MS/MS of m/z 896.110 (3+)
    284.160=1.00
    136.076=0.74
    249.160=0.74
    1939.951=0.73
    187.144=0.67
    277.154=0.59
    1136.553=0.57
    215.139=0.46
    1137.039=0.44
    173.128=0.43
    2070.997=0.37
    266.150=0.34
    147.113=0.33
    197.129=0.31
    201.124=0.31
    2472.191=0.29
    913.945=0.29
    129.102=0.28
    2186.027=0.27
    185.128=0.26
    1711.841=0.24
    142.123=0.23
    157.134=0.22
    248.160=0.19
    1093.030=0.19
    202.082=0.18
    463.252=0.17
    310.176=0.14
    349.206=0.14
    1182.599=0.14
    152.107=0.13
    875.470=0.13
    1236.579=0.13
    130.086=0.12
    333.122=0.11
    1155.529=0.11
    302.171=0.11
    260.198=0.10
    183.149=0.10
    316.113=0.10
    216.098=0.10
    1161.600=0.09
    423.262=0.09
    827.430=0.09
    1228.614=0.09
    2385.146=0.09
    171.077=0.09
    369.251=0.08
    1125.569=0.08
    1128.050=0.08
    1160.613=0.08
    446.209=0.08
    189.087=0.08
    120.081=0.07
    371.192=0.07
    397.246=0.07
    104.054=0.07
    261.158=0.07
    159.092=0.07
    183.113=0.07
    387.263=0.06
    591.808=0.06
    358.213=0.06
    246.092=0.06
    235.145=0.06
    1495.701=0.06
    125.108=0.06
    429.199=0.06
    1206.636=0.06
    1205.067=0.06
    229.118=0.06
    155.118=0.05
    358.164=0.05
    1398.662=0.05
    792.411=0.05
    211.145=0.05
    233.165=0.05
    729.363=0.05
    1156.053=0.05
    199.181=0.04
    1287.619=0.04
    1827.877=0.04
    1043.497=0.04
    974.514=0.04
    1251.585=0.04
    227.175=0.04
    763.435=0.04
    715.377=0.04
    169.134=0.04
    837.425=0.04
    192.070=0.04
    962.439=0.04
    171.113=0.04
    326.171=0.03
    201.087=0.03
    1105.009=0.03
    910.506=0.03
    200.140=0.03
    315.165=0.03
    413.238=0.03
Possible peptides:
1. LTSLSNMIDEALTDERYSAINTTK - 99%
Modifications: none | Intensity explained: 64% | Protein: SPbeta prophage-derived glycosyltransferase SunS (sunS, O31986)
Peaks accounted for: immonium M 104.054 | y1-H2O 129.102 | y1-NH3 130.086 | immonium Y 136.076 | y1 147.113 | internal AL-CO 157.134 | internal TS-H2O 171.077 | internal SL-CO 173.128 | internal SL-H2O 183.113 | internal AL 185.128 | a2 187.144 | internal TS 189.087 | b2-H2O 197.129 | internal EA 201.087 | internal SL 201.124 | internal SN 202.082 | b2 215.139 | internal NT 216.098 | internal ID 229.118 | internal NM 246.092 | y2 248.160 | b3-H2O 284.160 | b3 302.171 | internal LSN 315.165 | internal DEA 316.113 | internal SNM 333.122 | y3 349.206 | b4-H2O 397.246 | internal IDEA 429.199 | internal LSNM 446.209 | y4 463.252 | y10++ 591.808 | b7-H2O 729.363 | y16++ 913.945 | y19++ 1093.030 | y20-NH3++ 1128.050 | y20++ 1136.553 | y10 1182.599 | y22++ 1236.579 | y12 1398.662 | y15 1711.841 | y17 1939.951 | y18 2070.997 | y21 2385.146 | y22 2472.191

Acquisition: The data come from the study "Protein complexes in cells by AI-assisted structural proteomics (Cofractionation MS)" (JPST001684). The sample was taken from Bacillus subtilis subsp. subtilis str. 168. enzyme=trypsin. Spectra were acquired on Q Exactive.